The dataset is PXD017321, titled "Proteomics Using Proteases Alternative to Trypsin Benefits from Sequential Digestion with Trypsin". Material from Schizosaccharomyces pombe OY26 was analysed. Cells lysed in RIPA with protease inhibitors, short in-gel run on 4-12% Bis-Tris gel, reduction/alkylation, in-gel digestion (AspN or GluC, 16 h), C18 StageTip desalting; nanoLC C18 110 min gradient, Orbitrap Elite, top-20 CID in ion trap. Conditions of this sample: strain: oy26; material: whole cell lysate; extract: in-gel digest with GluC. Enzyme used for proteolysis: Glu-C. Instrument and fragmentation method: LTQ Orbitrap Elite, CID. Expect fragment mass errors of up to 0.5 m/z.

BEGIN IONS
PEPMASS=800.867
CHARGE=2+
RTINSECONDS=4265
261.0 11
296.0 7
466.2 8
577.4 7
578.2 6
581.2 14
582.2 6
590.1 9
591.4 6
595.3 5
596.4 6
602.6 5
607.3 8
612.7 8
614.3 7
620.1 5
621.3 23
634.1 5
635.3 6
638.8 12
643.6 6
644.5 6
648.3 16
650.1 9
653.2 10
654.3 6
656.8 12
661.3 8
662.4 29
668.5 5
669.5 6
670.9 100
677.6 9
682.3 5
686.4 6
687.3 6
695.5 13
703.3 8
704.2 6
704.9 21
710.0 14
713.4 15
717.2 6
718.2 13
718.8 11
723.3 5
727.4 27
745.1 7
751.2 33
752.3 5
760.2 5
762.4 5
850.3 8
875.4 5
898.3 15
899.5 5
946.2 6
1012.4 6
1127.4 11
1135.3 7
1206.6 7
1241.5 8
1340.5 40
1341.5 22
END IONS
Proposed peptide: SHAVADGIM(ox)NDNVLE (99%)
Formula: C65H105N19O26S; Matched intensity: 52%; Bond coverage: 11 of 14; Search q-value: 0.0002; Source protein: Meiotically up-regulated protein C8C9.04 (SPAC8C9.04, O14273); Order not fixed by the main ion series: S1-A3, G7-I8
Fragment annotation:
261.0 → y2
296.0 → b3
466.2 → b5
581.2 → b6
582.2 → b6 isotope
620.1 → b7-H2O
621.3 → b12 2+
670.9 → b13 2+
703.3 → y6
723.3 → a8
727.4 → b14 2+
751.2 → b8
752.3 → b8 isotope
850.3 → y7
898.3 → b9
899.5 → b9 isotope
1012.4 → b10
1127.4 → b11
1135.3 → y10
1206.6 → y11
1241.5 → b12
1340.5 → b13
1341.5 → b13 isotope